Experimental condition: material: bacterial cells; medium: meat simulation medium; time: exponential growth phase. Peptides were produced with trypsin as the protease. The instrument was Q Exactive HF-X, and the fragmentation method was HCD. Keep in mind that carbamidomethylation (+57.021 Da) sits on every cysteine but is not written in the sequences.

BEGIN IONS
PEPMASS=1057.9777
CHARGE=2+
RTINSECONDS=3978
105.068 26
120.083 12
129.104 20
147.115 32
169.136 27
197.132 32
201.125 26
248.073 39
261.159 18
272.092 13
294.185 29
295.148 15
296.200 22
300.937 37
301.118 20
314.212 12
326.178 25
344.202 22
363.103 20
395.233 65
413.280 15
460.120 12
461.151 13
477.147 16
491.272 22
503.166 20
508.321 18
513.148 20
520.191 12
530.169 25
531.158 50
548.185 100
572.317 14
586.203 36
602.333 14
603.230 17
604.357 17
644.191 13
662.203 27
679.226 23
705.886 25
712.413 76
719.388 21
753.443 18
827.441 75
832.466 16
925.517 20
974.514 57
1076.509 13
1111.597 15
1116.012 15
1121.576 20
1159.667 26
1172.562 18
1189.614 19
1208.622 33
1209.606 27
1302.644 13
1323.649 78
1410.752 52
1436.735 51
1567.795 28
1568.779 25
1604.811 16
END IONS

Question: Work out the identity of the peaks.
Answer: 120.083 [immonium F], 129.104 [y1-H2O], 147.115 [y1], 248.073 [b2], 294.185 [y2], 295.148 [internal-FF], 301.118 [internal-DNA], 363.103 [b3], 395.233 [y3], 460.120 [b4-NH3], 461.151 [internal-CDNA], 477.147 [b4], 508.321 [y4], 520.191 [a5], 530.169 [b5-H2O], 531.158 [b5-NH3], 548.185 [b5], 662.203 [b6-NH3], 679.226 [b6], 712.413 [y6], 827.441 [y7], 974.514 [y8], 1121.576 [y9], 1208.622 [y10], 1323.649 [y11], 1436.735 [y12]

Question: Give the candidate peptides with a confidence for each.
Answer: {"SCDNAMIDSFFN[+0.9840]GFITFK": "near certain"}

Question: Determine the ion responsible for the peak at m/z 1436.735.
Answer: m/z 1436.735 corresponds to y12, i.e. the last 12 residues (IDSFFNGFITFK), charge 1+.

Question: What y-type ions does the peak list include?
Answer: y1, y2, y3, y4, y6, y7, y8, y9, y10, y11 and y12.

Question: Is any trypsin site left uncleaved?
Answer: None present.